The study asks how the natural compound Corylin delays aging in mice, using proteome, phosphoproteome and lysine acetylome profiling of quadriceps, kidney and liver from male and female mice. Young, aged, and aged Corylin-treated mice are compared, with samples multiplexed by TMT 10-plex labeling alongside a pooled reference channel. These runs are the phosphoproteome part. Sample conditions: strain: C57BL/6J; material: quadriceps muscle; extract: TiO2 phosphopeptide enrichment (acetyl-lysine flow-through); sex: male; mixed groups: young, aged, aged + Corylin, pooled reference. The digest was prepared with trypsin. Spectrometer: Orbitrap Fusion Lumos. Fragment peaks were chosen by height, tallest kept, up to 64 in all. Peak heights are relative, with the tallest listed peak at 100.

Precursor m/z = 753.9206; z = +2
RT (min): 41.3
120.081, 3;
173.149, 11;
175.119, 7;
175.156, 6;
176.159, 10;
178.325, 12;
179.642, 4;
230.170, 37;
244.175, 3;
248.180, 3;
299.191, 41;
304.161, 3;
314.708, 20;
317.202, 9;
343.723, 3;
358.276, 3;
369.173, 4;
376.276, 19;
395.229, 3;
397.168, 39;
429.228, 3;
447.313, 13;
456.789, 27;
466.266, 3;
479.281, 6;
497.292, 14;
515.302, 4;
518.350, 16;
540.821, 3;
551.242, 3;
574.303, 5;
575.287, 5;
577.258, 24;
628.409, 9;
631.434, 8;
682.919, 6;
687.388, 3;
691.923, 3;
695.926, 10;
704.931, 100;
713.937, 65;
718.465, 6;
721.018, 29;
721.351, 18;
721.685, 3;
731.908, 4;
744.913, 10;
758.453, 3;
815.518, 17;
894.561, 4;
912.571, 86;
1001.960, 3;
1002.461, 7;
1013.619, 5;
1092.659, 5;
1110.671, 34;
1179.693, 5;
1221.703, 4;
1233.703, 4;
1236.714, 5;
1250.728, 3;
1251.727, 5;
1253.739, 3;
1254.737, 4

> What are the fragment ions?
- tag ion, 230.170
- a_1, 369.173
- y_1, 376.276
- internal PPSI, 395.229
- b_1, 397.168
- y_2, 447.313
- y_7++, 456.789
- internal PPSIA, 466.266
- b_3-H3PO4, 497.292
- y_3, 518.350
- b_3-H2O, 577.258
- y_4, 631.434
- prec-H3PO4++, 704.931
- y_5, 718.465
- prec-H2O++, 744.913
- y_6, 815.518
- y_7-H2O, 894.561
- y_7, 912.571
- y_8, 1013.619
- y_9-H2O, 1092.659
- y_9, 1110.671

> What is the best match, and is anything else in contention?
[TMT6plex]-S[Phospho]PTPPSIAAK[TMT6plex]
Confidence: 0.99

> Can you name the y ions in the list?
y1, y2, y3, y4, y5, y6, y7, y8 and y9.

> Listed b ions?
b1.